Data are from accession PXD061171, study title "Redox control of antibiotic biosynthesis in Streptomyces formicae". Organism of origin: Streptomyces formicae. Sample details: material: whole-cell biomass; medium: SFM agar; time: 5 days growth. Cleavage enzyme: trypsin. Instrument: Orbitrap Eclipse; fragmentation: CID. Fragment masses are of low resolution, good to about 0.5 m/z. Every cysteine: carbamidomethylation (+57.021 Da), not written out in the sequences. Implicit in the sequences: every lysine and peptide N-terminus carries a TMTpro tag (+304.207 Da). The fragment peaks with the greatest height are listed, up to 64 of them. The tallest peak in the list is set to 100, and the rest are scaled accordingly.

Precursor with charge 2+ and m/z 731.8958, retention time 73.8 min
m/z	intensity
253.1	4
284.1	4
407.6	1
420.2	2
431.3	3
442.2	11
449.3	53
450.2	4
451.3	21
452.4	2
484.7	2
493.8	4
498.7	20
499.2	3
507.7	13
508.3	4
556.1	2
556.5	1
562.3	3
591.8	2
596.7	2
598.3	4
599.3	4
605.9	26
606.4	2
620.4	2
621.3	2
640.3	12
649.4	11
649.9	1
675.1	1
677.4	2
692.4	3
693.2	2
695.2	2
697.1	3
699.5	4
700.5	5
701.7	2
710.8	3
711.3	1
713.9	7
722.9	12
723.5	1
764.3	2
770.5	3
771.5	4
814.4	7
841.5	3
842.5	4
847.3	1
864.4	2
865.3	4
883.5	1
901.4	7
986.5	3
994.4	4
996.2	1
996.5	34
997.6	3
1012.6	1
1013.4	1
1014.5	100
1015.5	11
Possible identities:
- DVTGHSIPVSF - 0.99
PTMs: only the fixed ones
Elemental formula: C60[13C]7H104N14[15N]2O20
Precursor error: -1.2 ppm
Share of listed intensity explained: 76%
Backbone bonds with an ion: 6 of 10
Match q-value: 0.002
Protein match: UDP-glucose 4-epimerase (KY5_0697c, A0A291Q2J6)
Taxon: Streptomyces formicae
Precursor neutral mass: 1461.777 Da
Assignments:
mz,ion
253.1,y2
431.3,y4-H2O
442.2,b6-H2O 2+
449.3,y4
450.2,y4 M+1
451.3,b6 2+
498.7,b7-H2O 2+
507.7,b7 2+
562.3,y5
605.9,b9 2+
620.4,b3
640.3,b10-H2O 2+
649.4,y6 or a4
677.4,b4
722.9,precursor-H2O 2+
814.4,b5
901.4,b6
986.5,a7
996.5,b7-H2O
997.6,b7-H2O M+1
1014.5,b7
1015.5,b7 M+1